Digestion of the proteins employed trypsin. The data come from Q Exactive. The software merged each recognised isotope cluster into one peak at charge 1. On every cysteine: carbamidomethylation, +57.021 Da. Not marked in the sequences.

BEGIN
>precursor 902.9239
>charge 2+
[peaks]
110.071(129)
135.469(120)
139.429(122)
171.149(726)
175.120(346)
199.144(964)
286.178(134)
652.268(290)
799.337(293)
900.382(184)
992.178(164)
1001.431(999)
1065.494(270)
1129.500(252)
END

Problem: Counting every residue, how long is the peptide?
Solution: Its length is 16 residues.

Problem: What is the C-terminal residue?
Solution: R, arginine.

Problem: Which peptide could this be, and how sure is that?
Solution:
* VVSSTTTQTTFSNM(+15.99)ER - 99%

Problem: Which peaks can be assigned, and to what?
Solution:
a2	171.149
y1	175.120
b2	199.144
b3	286.178
y5	652.268
y6	799.337
y7	900.382
y8	1001.431
y9-CH4SO	1065.494
y9	1129.500

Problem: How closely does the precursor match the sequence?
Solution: Calculation gives m/z 902.9227, hence an error of +1.3 ppm.